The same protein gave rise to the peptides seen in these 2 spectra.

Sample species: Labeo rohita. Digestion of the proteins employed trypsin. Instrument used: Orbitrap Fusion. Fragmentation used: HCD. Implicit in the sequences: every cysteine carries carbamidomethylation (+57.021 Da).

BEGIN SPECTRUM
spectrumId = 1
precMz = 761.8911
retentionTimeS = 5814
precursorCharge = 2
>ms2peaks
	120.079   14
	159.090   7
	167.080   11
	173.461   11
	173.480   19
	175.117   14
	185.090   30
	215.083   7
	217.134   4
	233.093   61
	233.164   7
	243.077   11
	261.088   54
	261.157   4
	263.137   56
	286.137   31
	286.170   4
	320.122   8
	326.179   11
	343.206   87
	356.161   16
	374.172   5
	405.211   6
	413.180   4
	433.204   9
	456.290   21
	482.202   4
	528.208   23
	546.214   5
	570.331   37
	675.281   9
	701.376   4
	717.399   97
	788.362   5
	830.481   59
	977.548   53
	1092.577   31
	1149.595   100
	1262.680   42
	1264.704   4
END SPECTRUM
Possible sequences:
- EMLGDFLFNIPAR, confident, 99%
Marked peaks:
| m/z | ion |
|---|---|
| 120.079 | F immonium |
| 175.117 | y1 |
| 233.093 | a2 |
| 233.164 | int. FL-CO |
| 243.077 | b2-H2O |
| 261.088 | b2 |
| 261.157 | int. FL |
| 286.137 | int. LGD |
| 320.122 | int. GDF |
| 326.179 | y3-NH3 |
| 343.206 | y3 |
| 356.161 | b3-H2O |
| 374.172 | b3 |
| 413.180 | b4-H2O |
| 433.204 | int. LGDF |
| 456.290 | y4 |
| 528.208 | b5-H2O |
| 546.214 | b5 |
| 570.331 | y5 |
| 675.281 | b6-H2O |
| 717.399 | y6 |
| 788.362 | b7-H2O |
| 830.481 | y7 |
| 977.548 | y8 |
| 1092.577 | y9 |
| 1149.595 | y10 |
| 1262.680 | y11 |

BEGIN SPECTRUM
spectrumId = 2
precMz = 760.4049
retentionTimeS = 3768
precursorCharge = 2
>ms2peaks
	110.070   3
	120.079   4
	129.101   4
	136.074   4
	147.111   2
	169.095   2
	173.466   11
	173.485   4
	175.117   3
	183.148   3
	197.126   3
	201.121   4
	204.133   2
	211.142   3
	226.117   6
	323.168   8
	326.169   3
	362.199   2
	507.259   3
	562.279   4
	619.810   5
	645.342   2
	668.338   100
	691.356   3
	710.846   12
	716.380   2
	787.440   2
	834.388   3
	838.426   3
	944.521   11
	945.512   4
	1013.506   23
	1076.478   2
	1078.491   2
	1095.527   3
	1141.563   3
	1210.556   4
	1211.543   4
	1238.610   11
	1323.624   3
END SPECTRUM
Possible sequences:
- LAPPQPAEAWQGVR, confident, 99%
Marked peaks:
| m/z | ion |
|---|---|
| 169.095 | int. AP |
| 175.117 | y1 |
| 226.117 | int. PQ |
| 323.168 | int. PPQ |
| 507.259 | y9(2+) |
| 562.279 | y10-H2O(2+) |
| 619.810 | y11(2+) |
| 645.342 | y5 |
| 668.338 | y12(2+) |
| 716.380 | y6 |
| 1013.506 | y9 |
| 1141.563 | y10 |
| 1238.610 | y11 |

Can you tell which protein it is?
Fatty acyl-hydrolase medium chain-like isoform X4 (ROHU_025185, A0A498MTB8).